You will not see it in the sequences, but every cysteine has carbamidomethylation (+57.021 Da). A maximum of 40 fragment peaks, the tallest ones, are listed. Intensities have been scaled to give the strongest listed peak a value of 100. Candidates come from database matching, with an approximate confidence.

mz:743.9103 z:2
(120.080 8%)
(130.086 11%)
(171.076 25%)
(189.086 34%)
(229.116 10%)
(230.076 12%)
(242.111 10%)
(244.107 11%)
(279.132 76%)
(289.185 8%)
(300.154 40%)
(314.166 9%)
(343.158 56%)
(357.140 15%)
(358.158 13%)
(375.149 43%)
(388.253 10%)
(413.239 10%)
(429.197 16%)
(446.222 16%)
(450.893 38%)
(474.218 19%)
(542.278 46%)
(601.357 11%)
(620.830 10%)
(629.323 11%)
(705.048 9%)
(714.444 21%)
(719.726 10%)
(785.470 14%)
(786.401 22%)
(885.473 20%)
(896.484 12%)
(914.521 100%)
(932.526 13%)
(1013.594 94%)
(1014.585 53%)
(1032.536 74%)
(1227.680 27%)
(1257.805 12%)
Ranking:
1. STADVVEALNVVAAK: 99%
Modified residues: none; Formula: C64H111N17O23; Monoisotopic mass: 1485.8039 Da; Explained intensity: 48%; Bonds covered: 9 of 14; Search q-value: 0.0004; From protein: Chromosome undetermined scaffold_1, whole genome shotgun sequence (GSPATT00000536001, Q6BGJ9); Residues: 164-178; Neutral mass: 1485.806 Da; Residues whose order the peaks leave open: S1-T2, E7-A8, N10-V11, A13-K15
Marked peaks:
914.521 y(9)
1013.594 y(10)
375.149 b(4)
300.154 internal VEA
189.086 b(2)
1227.680 y(12)
171.076 b(2)-H2O
714.444 y(7)
474.218 b(5)
446.222 a(5)
357.140 b(4)-H2O
601.357 y(6)
130.086 y(1)-NH3
242.111 b(3)-H2O
413.239 internal VEAL
388.253 y(4)
229.116 internal VE
289.185 y(3)

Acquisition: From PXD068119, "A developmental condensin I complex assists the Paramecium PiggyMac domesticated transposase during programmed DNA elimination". The sample was prepared from Paramecium tetraurelia. Digestion protease: trypsin. Source instrument: timsTOF Pro 2.